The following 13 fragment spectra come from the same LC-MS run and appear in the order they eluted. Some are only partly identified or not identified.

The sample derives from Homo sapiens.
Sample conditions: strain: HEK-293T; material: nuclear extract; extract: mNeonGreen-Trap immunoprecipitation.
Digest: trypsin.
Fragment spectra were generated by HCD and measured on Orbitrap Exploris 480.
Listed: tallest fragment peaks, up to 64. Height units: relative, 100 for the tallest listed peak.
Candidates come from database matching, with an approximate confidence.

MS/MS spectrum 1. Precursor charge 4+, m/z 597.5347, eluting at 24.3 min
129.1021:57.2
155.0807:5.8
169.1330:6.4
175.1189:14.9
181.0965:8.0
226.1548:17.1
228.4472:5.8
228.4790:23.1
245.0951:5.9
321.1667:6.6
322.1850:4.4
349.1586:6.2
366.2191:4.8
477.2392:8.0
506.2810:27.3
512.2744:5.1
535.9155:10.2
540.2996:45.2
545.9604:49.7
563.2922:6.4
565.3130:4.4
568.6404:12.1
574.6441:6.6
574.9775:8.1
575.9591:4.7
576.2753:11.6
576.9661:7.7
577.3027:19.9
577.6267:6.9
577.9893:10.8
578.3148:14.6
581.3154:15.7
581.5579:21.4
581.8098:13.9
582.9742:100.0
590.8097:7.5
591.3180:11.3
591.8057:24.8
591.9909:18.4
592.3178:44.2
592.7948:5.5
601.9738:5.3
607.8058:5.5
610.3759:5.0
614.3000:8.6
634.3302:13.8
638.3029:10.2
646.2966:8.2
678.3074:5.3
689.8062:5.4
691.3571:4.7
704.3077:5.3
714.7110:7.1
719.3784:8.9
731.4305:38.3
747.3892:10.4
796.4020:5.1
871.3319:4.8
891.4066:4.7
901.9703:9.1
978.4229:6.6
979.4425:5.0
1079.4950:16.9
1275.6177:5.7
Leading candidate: LKESGHGNSVCPVTSNYHSSQR
Confidence: strong
PTMs: none
Precursor error: +0.5 ppm
Fragment annotation: 175.1189: y1; 477.2392: y4; 614.3000: y5; 634.3302: b6-H2O; 638.3029: y11^2+; 646.2966: b13-NH3^2+; 689.8062: y12^2+; 691.3571: b7-H2O; 891.4066: y7; 978.4229: y8; 1079.4950: y9; 1275.6177: y11

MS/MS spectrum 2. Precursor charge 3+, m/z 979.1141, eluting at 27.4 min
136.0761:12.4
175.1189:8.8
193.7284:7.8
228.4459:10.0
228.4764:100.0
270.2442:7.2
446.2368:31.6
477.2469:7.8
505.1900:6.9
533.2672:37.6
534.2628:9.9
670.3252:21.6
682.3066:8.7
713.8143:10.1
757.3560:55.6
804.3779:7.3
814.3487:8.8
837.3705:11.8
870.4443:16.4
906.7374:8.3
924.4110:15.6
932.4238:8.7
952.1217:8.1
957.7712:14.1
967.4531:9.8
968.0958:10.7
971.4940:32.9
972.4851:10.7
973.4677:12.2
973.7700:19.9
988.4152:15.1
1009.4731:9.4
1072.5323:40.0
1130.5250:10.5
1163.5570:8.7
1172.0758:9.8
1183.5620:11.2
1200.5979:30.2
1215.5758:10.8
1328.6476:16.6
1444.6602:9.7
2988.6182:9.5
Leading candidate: LSQNSM[Oxidation]HSSPASSNYQQTTISHSPSSR
Confidence: strong
PTMs: oxidation on M6
Precursor error: +1.4 ppm
Fragment annotation: 136.0761: Y immonium; 175.1189: y1; 446.2368: y4; 477.2469: y9-H2O^2+; 533.2672: y5; 670.3252: y6; 713.8143: b14-H2O^2+; 757.3560: y7; 814.3487: b7; 870.4443: y8; 924.4110: b9-CH4SO; 971.4940: y9; 988.4152: b9; 1009.4731: y19-NH3^2+; 1072.5323: y10; 1183.5620: y11-NH3; 1200.5979: y11; 1328.6476: y12

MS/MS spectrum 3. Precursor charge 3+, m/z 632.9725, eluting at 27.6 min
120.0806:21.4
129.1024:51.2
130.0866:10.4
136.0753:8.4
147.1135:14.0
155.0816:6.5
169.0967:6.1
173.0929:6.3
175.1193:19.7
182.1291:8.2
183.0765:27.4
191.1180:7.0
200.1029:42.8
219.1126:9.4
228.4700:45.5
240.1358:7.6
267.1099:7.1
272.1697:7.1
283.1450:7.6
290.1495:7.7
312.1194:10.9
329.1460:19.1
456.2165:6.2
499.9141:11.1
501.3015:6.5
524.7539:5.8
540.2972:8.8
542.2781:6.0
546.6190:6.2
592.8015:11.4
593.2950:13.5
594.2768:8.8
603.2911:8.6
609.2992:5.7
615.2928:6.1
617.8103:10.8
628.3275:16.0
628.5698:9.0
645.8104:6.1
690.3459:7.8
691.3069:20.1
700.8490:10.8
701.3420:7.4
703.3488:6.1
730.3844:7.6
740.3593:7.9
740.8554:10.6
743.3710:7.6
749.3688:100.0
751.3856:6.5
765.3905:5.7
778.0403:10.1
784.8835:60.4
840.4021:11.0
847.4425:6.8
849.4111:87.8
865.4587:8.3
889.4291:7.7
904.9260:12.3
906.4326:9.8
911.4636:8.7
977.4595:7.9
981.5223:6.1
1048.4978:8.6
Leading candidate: AQEAPSETPRGPGESVER
Confidence: strong
PTMs: none
Precursor error: -0.9 ppm
Fragment annotation: 155.0816: int(GP); 169.0967: int(AP); 175.1193: y1; 183.0765: b2-NH3; 200.1029: b2; 312.1194: b3-NH3; 329.1460: b3; 542.2781: y10^2+; 592.8015: y11^2+; 700.8490: y13^2+; 740.3593: y14-H2O^2+; 740.8554: y14-NH3^2+; 749.3688: y14^2+; 784.8835: y15^2+; 840.4021: y16-H2O^2+; 849.4111: y16^2+; 904.9260: y17-NH3^2+

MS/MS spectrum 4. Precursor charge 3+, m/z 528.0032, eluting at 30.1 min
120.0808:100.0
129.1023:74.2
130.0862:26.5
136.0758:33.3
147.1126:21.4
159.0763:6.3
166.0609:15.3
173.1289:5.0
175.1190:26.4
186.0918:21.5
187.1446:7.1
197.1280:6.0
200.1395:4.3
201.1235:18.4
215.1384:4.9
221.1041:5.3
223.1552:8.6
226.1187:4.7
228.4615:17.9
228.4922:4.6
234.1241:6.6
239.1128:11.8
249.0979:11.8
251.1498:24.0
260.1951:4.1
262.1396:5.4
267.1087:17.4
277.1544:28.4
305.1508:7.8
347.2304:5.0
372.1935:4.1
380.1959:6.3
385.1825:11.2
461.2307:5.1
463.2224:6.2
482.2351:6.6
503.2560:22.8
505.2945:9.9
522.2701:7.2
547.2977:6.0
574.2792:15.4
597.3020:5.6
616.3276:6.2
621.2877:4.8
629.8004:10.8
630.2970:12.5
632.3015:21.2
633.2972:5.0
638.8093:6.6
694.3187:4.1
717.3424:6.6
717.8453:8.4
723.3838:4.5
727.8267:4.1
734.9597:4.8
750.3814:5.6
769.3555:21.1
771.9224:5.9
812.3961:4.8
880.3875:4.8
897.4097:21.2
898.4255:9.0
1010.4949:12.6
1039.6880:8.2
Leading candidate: LTEAKPVDKVKLIK
Confidence: strong
PTMs: none
Precursor error: +0.8 ppm
Fragment annotation: 129.1023: y1-H2O; 130.0862: y1-NH3; 147.1126: y1; 187.1446: y3^2+; 197.1280: b2-H2O; 215.1384: b2; 260.1951: y2; 734.9597: y13^2+; 1039.6880: y9

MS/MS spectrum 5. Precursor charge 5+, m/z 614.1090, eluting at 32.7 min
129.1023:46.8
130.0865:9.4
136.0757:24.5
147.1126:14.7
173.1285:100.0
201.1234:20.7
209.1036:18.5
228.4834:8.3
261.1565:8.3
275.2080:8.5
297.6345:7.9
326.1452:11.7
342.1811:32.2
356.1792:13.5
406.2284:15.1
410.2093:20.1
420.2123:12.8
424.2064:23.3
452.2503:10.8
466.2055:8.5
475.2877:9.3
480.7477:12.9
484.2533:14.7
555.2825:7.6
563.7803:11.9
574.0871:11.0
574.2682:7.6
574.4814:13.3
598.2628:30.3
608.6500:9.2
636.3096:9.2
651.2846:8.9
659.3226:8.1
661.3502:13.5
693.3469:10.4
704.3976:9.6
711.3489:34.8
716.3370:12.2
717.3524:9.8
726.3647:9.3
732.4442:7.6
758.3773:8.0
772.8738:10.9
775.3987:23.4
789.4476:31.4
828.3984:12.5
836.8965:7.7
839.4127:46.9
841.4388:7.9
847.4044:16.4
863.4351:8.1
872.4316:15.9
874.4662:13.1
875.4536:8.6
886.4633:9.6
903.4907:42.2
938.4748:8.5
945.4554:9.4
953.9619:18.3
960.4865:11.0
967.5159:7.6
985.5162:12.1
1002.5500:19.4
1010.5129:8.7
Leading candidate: SLPSGSHQGPVIYAQLDHSGGHHSDKINK
Confidence: strong
PTMs: none
Precursor error: +0.6 ppm
Fragment annotation: 129.1023: y1-H2O; 130.0865: y1-NH3; 136.0757: Y immonium; 147.1126: y1; 173.1285: a2; 201.1234: b2; 261.1565: y2; 466.2055: int(PSGSH); 480.7477: y8-H2O^2+; 574.0871: y27^5+; 636.3096: y17^3+; 704.3976: y6; 716.3370: y13^2+; 758.3773: y21^3+; 772.8738: y14^2+; 828.3984: y15-NH3^2+; 836.8965: y15^2+; 841.4388: y7; 863.4351: y16-H2O^2+; 872.4316: y16^2+; 945.4554: y17-NH3^2+; 953.9619: y17^2+; 960.4865: y8-H2O; 1010.5129: y18^2+
Probably mixed in: KAHLM[Oxidation]EIQVNGGTVAEK (3+, m/z 614.32): 661.3502: y7; 726.3647: b6; 775.3987: y8; 874.4662: y9

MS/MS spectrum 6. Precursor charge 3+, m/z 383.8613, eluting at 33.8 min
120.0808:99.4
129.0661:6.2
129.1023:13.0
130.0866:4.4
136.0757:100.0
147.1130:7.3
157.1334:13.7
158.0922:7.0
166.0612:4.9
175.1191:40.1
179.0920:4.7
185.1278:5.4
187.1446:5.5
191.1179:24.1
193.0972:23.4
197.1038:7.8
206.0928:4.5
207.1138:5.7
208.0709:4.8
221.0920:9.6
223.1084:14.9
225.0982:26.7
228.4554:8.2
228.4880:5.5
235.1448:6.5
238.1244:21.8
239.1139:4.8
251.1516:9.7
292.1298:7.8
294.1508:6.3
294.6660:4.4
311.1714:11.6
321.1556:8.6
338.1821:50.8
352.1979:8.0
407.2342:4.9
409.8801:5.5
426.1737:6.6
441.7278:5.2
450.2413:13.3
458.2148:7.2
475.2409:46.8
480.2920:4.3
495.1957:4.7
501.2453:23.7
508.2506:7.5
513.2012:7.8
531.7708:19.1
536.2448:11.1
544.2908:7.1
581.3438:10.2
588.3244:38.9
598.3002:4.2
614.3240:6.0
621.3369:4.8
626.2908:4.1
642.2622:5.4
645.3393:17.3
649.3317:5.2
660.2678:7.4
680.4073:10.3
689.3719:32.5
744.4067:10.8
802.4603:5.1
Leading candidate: QQMILEEMK
Confidence: weak
Fragment annotation: 129.1023: y1-H2O; 130.0866: y1-NH3; 147.1130: y1; 239.1139: b2-H2O; 501.2453: b4; 536.2448: y4; 614.3240: b5; 649.3317: y5; 744.4067: y6-H2O
Probably mixed in: AFSHSSNLTLHYR (4+, m/z 383.95): 175.1191: y1; 338.1821: y2; 475.2409: y3; 588.3244: y4; 689.3719: y5; 802.4603: y6

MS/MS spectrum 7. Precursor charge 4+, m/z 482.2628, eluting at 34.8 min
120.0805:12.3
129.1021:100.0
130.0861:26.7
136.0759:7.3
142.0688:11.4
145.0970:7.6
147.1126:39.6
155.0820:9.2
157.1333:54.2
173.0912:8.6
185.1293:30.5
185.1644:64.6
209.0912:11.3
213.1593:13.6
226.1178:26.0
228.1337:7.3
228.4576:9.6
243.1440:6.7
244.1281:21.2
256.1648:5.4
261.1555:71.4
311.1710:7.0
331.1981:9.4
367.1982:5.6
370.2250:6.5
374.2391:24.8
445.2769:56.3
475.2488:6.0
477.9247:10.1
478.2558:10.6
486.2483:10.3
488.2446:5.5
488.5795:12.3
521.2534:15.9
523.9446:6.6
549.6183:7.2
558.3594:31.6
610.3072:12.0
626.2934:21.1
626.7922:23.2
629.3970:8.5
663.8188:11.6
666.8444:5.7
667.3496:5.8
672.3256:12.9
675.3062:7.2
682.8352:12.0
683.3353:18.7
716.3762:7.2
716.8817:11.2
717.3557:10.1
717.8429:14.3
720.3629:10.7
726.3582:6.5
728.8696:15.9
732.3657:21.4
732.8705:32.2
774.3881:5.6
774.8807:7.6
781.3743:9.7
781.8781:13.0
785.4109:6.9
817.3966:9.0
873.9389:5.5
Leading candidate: ALTAIITYHDRENRPR
Confidence: strong
PTMs: none
Precursor error: -0.5 ppm
Fragment annotation: 136.0759: Y immonium; 157.1333: a2; 185.1293: b2; 486.2483: y11^3+; 523.9446: y12^3+; 663.8188: y10-NH3^2+; 672.3256: y10^2+; 720.3629: y11-NH3^2+; 728.8696: y11^2+; 785.4109: y12^2+

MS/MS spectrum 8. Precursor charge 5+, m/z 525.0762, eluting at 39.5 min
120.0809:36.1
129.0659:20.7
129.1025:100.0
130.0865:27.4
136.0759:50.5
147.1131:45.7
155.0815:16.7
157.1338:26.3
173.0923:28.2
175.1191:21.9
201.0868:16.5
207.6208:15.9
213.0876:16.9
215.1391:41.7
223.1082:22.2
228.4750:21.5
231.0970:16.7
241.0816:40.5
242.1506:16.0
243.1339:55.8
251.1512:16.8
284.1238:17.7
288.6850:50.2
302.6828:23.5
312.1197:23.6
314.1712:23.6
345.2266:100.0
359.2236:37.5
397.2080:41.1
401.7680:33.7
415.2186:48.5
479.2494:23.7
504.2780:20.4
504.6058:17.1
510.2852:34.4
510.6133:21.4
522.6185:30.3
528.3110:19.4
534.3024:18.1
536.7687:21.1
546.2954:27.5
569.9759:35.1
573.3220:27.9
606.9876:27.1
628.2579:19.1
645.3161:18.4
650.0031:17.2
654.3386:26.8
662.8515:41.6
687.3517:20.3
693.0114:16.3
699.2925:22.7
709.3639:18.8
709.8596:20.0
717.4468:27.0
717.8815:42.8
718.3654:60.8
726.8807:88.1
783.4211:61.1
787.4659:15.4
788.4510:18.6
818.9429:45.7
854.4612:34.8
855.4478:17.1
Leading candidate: LEATLQEEAAIQQEHREKELQK
Confidence: very strong
PTMs: none
Precursor error: -0.4 ppm
Fragment annotation: 129.1025: y1-H2O; 130.0865: y1-NH3; 147.1131: y1; 155.0815: int(AT-H2O); 173.0923: int(AT); 201.0868: int(EA); 215.1391: a2; 242.1506: int(LQ); 243.1339: b2; 314.1712: b3; 397.2080: b4-H2O; 415.2186: b4; 522.6185: y12^3+; 534.3024: y8^2+; 546.2954: y13^3+; 569.9759: y14^3+; 654.3386: y10-NH3^2+; 662.8515: y10^2+; 717.8815: y11-H2O^2+; 718.3654: y11-NH3^2+; 726.8807: y11^2+; 783.4211: y12^2+; 818.9429: y13^2+; 854.4612: y14^2+

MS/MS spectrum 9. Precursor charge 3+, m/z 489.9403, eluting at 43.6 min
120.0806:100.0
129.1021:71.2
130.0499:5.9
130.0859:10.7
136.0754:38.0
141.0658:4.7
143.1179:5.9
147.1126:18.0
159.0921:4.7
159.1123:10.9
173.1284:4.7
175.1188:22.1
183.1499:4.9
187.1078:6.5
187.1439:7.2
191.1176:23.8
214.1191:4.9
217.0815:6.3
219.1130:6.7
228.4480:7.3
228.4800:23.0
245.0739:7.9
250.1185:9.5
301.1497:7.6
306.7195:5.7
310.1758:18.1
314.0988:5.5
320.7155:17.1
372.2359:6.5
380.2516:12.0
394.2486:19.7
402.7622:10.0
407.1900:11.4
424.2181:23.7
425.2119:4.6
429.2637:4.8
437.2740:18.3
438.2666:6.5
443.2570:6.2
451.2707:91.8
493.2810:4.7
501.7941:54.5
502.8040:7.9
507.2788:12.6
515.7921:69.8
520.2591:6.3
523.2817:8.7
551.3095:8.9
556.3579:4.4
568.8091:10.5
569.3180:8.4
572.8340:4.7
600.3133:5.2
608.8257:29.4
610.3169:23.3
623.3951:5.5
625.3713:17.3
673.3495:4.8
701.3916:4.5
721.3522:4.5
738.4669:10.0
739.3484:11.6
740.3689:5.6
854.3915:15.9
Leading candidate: AFISSSHLTVHIR
Confidence: very strong
PTMs: none
Precursor error: -0.2 ppm
Fragment annotation: 120.0806: F immonium; 175.1188: y1; 191.1176: a2; 219.1130: b2; 429.2637: y7-H2O^2+; 438.2666: y7^2+; 568.8091: y10^2+; 625.3713: y5; 738.4669: y6

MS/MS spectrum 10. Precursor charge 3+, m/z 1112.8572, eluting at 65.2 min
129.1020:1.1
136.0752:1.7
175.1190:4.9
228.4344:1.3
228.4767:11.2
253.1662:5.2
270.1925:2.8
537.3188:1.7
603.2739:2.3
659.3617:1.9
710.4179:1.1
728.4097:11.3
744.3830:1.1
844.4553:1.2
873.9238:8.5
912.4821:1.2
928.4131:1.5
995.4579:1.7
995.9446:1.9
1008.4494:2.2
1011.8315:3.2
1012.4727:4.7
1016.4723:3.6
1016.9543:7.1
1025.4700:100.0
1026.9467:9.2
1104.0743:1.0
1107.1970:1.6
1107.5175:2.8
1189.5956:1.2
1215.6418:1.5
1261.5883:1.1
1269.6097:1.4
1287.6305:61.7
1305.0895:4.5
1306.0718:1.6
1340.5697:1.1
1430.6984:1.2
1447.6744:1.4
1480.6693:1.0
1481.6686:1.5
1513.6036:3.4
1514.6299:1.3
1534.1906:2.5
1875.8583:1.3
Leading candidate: LRPFVDGTAGASDPPCVRGM[Oxidation]DSCSLEIANWR
Confidence: weak
Fragment annotation: 175.1190: y1; 253.1662: b2-NH3; 270.1925: b2; 659.3617: y5; 728.4097: b6; 928.4131: y16^2+; 1016.4723: y18-H2O^2+; 1016.9543: y18-NH3^2+; 1025.4700: y18^2+; 1287.6305: b13; 1305.0895: y25^2+; 1534.1906: y29^2+

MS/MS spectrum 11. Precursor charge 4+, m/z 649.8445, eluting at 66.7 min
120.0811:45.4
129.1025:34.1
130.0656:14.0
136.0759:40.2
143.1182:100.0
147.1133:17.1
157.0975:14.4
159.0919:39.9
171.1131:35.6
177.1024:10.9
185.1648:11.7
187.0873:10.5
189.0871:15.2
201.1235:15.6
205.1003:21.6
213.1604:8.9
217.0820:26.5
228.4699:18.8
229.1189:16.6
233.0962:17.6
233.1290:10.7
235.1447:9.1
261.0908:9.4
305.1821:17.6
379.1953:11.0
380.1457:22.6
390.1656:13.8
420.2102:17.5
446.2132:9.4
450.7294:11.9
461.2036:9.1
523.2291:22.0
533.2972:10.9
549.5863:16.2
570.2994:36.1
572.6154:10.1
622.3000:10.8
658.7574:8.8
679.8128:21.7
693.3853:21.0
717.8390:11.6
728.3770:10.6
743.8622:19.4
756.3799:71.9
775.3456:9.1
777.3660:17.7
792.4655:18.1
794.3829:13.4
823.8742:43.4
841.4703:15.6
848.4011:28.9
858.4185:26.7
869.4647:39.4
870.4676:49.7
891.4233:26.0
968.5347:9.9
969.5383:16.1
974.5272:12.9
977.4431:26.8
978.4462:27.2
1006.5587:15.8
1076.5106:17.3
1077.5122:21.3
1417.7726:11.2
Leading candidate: AVSEYVSSIKDPSNLDVVGKDVFK
Confidence: strong
PTMs: none
Precursor error: +2.2 ppm
Fragment annotation: 120.0811: F immonium; 129.1025: y1-H2O; 136.0759: Y immonium; 143.1182: a2; 147.1133: y1; 171.1131: b2; 380.1457: int(SEY); 792.4655: y7; 974.5272: y18^2+; 1006.5587: y9; 1417.7726: y13

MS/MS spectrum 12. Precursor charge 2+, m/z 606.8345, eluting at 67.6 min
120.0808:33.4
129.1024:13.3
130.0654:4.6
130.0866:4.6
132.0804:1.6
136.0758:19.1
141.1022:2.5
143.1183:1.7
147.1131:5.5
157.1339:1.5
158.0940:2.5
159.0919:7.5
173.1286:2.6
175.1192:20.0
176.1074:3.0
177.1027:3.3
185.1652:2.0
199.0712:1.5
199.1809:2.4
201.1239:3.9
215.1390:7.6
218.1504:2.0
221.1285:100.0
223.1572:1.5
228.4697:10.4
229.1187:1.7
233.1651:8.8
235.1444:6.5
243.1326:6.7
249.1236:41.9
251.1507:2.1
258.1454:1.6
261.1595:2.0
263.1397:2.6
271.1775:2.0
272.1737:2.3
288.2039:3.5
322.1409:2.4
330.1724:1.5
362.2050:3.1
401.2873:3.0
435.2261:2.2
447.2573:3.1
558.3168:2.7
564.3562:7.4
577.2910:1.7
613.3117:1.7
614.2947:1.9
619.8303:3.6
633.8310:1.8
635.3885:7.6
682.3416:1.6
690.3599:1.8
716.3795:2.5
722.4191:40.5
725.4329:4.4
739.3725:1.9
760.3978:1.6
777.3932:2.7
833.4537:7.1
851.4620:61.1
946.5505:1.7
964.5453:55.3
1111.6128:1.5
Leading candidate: TFIESAYLIR
Confidence: very strong
PTMs: none
Precursor error: -0.5 ppm
Fragment annotation: 120.0808: F immonium; 136.0758: Y immonium; 158.0940: y1-NH3; 175.1192: y1; 215.1390: int(IE-CO); 221.1285: a2; 233.1651: int(FI-CO); 243.1326: int(IE); 249.1236: b2; 261.1595: int(FI); 271.1775: y2-NH3; 288.2039: y2; 322.1409: int(SAY); 362.2050: b3; 401.2873: y3; 435.2261: int(SAYL); 564.3562: y4; 635.3885: y5; 722.4191: y6; 833.4537: y7-H2O; 851.4620: y7; 964.5453: y8; 1111.6128: y9

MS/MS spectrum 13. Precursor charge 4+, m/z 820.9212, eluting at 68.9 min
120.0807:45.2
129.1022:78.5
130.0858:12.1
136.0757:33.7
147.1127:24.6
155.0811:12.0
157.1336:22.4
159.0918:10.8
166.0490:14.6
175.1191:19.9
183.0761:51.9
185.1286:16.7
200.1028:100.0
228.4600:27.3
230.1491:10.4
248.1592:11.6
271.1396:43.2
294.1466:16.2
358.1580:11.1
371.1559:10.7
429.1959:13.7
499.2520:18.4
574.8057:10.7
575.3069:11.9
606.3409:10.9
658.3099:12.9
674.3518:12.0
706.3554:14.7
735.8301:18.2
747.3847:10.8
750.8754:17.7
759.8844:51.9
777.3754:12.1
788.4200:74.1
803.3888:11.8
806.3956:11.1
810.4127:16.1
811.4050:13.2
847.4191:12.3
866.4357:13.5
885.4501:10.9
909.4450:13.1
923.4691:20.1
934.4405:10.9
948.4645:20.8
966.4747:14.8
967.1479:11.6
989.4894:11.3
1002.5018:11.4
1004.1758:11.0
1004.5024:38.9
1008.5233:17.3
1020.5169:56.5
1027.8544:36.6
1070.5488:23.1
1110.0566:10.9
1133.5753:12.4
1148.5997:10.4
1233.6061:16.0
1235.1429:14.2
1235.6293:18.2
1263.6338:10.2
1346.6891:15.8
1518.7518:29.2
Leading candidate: AQALEDLAGFKELFQTPGTDKPTTDEKTTK
Confidence: very strong
PTMs: none
Precursor error: +1.4 ppm
Fragment annotation: 120.0807: F immonium; 129.1022: y1-H2O; 130.0858: y1-NH3; 147.1127: y1; 155.0811: int(PG); 157.1336: int(AL-CO); 183.0761: b2-NH3; 185.1286: int(AL); 200.1028: b2; 230.1491: y2-H2O; 248.1592: y2; 271.1396: b3; 358.1580: int(LED); 371.1559: int(PGTD); 429.1959: int(ALED); 499.2520: int(PGTDK); 574.8057: y10^2+; 575.3069: y10^2+ iso1; 606.3409: y5; 750.8754: y14-H2O^2+; 759.8844: y14^2+; 810.4127: y15^2+; 847.4191: y23^3+; 923.4691: y8; 966.4747: y26^3+; 1002.5018: y9-H2O; 1004.1758: y27^3+; 1004.5024: y18^2+; 1020.5169: y9; 1027.8544: y28^3+; 1070.5488: y29^3+; 1148.5997: y10; 1235.1429: y22^2+; 1263.6338: y11; 1346.6891: y12-H2O; 1518.7518: y14